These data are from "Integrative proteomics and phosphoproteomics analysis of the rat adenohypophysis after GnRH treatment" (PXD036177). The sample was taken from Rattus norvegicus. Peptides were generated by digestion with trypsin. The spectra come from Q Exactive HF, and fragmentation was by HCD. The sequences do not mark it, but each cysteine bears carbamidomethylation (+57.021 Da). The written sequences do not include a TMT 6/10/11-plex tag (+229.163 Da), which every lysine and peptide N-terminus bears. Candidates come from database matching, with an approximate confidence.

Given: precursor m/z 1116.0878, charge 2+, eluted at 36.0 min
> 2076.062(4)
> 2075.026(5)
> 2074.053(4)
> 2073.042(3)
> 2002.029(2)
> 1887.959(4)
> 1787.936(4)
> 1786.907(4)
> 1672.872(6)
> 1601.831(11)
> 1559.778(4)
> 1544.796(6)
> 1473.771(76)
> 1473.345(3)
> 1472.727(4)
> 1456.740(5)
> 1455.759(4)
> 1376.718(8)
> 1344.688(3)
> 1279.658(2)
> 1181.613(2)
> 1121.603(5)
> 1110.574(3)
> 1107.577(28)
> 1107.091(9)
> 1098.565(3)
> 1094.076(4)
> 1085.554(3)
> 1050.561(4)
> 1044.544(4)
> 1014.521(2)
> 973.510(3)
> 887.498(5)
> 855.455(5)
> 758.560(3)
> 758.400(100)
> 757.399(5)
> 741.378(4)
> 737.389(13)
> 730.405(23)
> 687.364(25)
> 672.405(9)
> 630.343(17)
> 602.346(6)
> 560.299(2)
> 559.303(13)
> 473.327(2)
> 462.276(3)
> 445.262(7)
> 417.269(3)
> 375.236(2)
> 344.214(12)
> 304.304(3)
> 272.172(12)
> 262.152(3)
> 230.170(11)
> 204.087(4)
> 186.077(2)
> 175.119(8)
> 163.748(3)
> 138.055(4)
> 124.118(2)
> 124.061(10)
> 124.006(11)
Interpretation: NTNAGAPPGTAYQSPLSLSR, very strong
Mods: only the fixed ones
Calculated monoisotopic mass: 2230.1545 Da
Precursor mass error: +2.9 ppm
Explained intensity: 80%
Species: Rattus norvegicus
Observed mass: 2230.161 Da
Residues the ladder does not order: G9-T10, P15-S17
Assignments: 175.12 [y(1)], 262.15 [y(2)], 375.24 [y(3)], 672.41 [y(6)], 887.50 [y(8)], 1050.56 [y(9)], 1121.60 [y(10)], 1279.66 [y(12)], 1376.72 [y(13)], 1473.77 [y(14)], 737.39 [y(14) 2+], 1544.80 [y(15)], 1601.83 [y(16)], 1672.87 [y(17)], 1786.91 [y(18)], 1887.96 [y(19)], 344.21 [b(1)], 445.26 [b(2)], 559.30 [b(3)], 630.34 [b(4)], 687.36 [b(5)], 758.40 [b(6)], 855.46 [b(7)], 1110.57 [b(10)], 1181.61 [b(11)], 1344.69 [b(12)], 1472.73 [b(13)], 1559.78 [b(14)], 1455.76 [y(14)-H2O], 1456.74 [y(14)-NH3], 741.38 [b(6)-NH3], 417.27 [a(2)], 602.35 [a(4)], 730.41 [a(6)], 1107.09 [precursor-H2O 2+], 1107.58 [precursor-NH3 2+], 230.17 [intact tag]